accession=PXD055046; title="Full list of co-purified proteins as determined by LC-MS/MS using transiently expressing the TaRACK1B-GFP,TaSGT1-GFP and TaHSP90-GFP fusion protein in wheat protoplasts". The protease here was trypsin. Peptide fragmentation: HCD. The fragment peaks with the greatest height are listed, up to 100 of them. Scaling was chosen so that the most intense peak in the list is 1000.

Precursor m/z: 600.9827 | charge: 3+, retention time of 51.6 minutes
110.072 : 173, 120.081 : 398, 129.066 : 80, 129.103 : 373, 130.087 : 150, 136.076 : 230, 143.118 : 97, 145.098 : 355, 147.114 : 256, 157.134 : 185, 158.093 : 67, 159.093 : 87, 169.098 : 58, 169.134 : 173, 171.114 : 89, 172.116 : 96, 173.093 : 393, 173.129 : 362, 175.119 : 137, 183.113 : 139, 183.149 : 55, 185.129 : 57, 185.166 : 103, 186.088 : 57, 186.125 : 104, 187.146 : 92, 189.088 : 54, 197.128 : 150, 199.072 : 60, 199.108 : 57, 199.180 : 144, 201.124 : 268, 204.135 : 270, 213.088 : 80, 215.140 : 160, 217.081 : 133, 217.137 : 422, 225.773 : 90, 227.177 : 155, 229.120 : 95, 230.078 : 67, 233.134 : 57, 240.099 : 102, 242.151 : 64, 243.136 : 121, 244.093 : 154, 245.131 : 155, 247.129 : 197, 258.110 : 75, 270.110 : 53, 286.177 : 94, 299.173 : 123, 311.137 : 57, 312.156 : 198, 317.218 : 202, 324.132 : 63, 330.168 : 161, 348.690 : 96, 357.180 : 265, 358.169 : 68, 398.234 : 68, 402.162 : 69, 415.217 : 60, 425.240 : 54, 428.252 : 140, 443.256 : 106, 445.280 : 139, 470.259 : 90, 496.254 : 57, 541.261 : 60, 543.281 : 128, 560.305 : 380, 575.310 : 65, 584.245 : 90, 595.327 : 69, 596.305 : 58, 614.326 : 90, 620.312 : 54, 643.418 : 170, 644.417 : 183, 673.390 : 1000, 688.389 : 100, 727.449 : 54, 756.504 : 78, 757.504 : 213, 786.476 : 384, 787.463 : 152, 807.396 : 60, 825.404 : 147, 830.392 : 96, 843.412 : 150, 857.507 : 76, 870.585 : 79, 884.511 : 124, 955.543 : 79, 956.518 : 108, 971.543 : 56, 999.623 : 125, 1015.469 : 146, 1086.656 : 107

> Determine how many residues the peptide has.
Number of residues: 17.

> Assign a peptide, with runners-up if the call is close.
1. TAIEQATDNAILDQLGK	99%

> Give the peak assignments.
129.10 = y_1-H2O, 130.09 = y_1-NH3, 145.10 = a_2, 147.11 = y_1, 173.09 = b_2, 186.13 = y_2-H2O, 204.14 = y_2, 286.18 = b_3, 299.17 = NAI internal, 317.22 = y_3, 357.18 = LDQ internal, 402.16 = ATDN internal, 415.22 = b_4, 428.25 = y_4-NH3, 445.28 = y_4, 543.28 = b_5, 560.31 = y_5, 596.31 = b_6-H2O, 614.33 = b_6, 673.39 = y_6, 786.48 = y_7, 830.39 = b_8, 857.51 = y_8, 971.54 = y_9, 1015.47 = b_10

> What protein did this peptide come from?
peptidylprolyl isomerase (LOC123150488, A0A3B6RH17), residues 376 to 392; the same sequence is also encoded elsewhere (other genes: 2).

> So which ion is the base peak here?
m/z 673.390 is identified as y_6, representing the last 6 residues (LDQLGK), charge 1+.